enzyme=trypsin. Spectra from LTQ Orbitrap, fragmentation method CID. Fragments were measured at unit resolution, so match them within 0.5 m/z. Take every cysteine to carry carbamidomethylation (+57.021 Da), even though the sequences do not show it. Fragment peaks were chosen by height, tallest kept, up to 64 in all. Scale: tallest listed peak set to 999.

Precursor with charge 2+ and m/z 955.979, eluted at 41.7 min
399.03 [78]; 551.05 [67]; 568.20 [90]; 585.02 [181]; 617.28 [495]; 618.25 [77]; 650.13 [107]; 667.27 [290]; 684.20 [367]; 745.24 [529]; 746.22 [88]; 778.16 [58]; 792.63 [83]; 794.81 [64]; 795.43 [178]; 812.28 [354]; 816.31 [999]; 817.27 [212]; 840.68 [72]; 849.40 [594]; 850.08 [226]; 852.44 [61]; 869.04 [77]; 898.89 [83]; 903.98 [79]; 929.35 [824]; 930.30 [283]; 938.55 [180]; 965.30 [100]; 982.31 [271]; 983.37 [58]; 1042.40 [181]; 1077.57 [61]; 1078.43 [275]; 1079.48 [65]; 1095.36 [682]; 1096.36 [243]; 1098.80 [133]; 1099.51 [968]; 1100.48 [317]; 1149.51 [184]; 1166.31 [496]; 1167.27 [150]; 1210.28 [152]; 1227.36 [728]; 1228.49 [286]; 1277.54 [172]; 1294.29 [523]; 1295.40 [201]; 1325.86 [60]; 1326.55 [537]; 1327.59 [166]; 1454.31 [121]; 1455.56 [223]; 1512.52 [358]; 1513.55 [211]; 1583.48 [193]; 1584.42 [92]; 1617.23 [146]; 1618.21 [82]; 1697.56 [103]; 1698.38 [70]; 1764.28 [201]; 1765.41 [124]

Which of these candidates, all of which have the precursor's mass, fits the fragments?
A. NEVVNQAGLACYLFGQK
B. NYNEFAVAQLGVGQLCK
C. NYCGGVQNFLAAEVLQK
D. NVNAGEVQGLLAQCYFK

Option D.

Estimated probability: 0.99
Matched peaks:
- 816.31: y6
- 1099.51: y9
- 929.35: y7
- 1227.36: y10
- 1095.36: b11
- 849.40: y15^2+
- 1326.55: y11
- 745.24: y5
- 1166.31: b12
- 617.28: y4
- 684.20: b7
- 1512.52: y13
- 812.28: b8
- 1100.48: y9 iso1
- 667.27: b7-NH3
- 1228.49: y10 iso1
- 930.30: y7 iso1
- 1078.43: b11-NH3
- 982.31: b10
- 1096.36: b11 iso1
- 1455.56: y12
- 817.27: y6 iso1
- 1513.55: y13 iso1
- 1583.48: y14
- 1149.51: b12-NH3
- 585.02: b6
- 1042.40: y8
- 1277.54: b13-NH3
- 1327.59: y11 iso1
- 1167.27: b12 iso1
- 1697.56: y15
- 965.30: b10-NH3
- 1584.42: y14 iso1
- 568.20: b6-NH3
- 746.22: y5 iso1
- 898.89: y16^2+
- 792.63: y14^2+
- 399.03: b4
- 618.25: y4 iso1
- 869.04: b9
- 1698.38: y15 iso1
- 1079.48: b11-NH3 iso1
- 852.44: b9-NH3
- 1077.57: b11-H2O
- 983.37: b10 iso1